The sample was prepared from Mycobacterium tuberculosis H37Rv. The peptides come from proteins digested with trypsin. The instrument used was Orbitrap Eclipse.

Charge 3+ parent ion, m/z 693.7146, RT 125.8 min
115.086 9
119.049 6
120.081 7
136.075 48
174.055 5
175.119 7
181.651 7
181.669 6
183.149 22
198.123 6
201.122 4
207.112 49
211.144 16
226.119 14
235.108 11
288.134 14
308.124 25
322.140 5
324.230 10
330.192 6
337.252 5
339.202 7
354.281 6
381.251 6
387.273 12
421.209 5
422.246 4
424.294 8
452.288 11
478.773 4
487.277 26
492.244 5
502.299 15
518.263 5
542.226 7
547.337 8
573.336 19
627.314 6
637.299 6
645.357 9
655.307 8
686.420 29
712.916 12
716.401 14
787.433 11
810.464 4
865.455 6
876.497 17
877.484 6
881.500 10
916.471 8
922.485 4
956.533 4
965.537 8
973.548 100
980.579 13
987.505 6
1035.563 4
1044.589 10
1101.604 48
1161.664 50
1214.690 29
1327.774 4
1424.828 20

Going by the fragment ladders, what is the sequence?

Precursor m/z 693.7146 at 3+ works out to 2078.122 Da neutral mass.

From a start of water plus a proton (19.018), the y ions read from the C-terminal end:
y1 175.119: +156.101 = R
y3 387.273: +212.154 = a gap that could be L/I + V
y4 502.299: +115.026 = D
y5 573.336: +71.037 = A
y6 686.420: +113.084 = L/I
y7 876.497: +190.077 = W(+3.99)
y8 973.548: +97.051 = P
y9 1044.589: +71.041 = A
y10 1101.604: +57.015 = G
y11 1214.690: +113.086 = L/I
y12 1327.774: +113.084 = L/I
y13 1424.828: +97.054 = P
From the final y ion to the whole peptide (MH+): 654.30 = a gap of unknown composition

b ions in order from the N-terminus, measured from a proton (1.007):
b2 235.108: +234.101 = a gap that could be A + Y, or F + S, or H + P
b3 322.140: +87.032 = S
b5 542.226: +220.086 = a gap that could be G + Y
b6 655.307: +113.081 = L/I

Result: [234.101 Da]S[220.086 Da]LPLLGAPW[Trp->Kynurenin]LAD[212.154 Da]R, incomplete where a mass is shown. L is written for L/I.

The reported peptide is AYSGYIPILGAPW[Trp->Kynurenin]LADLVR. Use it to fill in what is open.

AY accounts for the 234.101 gap (calc. 234.100).
GY accounts for the 220.086 gap (calc. 220.085).
LV accounts for the 212.154 gap (calc. 212.152).
Total: 2078.120 Da calculated, 2078.122 Da from the precursor.

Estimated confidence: fairly high
Peak assignments:
* 973.548 = y8
* 207.112 = a2
* 136.075 = imm. Y
* 1101.604 = y10
* 1214.690 = y11
* 686.420 = y6
* 487.277 = y8 2+
* 308.124 = int YSG
* 183.149 = int IP-CO
* 1424.828 = y13
* 573.336 = y5
* 876.497 = y7
* 211.144 = int IP
* 502.299 = y4
* 226.119 = int GAP
* 288.134 = int PW[Trp->Kynurenin]
* 387.273 = y3
* 712.916 = y13 2+
* 452.288 = int PILGA
* 235.108 = b2
* 324.230 = int IPI
* 1044.589 = y9
* 655.307 = b6
* 542.226 = b5
* 339.202 = int LGAP
* 175.119 = y1
* 381.251 = int PILG
* 627.314 = a6
* 637.299 = b6-H2O
* 322.140 = b3
* 421.209 = int SGYI
* 1327.774 = y12